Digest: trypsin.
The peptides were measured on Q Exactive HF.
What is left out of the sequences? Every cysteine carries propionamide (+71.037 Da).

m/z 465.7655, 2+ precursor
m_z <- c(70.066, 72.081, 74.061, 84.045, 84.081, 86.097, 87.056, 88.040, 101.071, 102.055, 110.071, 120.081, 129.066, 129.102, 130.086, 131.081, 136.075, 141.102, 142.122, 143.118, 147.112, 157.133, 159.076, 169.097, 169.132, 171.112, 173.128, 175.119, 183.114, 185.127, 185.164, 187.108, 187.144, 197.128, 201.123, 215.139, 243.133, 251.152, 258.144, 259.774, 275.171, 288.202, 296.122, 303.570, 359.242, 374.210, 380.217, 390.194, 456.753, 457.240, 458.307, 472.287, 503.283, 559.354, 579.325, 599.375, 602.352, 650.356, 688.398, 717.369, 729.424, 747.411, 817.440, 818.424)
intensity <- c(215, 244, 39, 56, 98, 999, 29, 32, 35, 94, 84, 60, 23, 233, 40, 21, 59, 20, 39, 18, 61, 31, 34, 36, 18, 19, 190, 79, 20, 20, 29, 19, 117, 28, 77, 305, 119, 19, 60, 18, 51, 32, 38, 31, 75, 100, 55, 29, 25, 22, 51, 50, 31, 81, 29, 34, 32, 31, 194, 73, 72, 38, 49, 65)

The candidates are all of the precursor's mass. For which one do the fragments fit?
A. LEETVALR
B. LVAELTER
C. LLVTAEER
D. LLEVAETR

(A)
Tally of matched b and y ions: 8 for A, 2 for B, 2 for C and 2 for D.

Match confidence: 0.99
Ion assignments: 72.081 immonium V, 74.061 immonium T, 84.045 immonium E-H2O, 86.097 immonium L/I, 102.055 immonium E, 143.118 internal VA-CO, 157.133 internal AL-CO, 171.112 internal VA, 173.128 internal TV-CO, 175.119 y1, 183.114 internal TV-H2O, 185.127 internal AL, 201.123 internal TV, 215.139 a2, 243.133 b2, 288.202 y2, 359.242 y3, 458.307 y4, 559.354 y5, 688.398 y6, 817.440 y7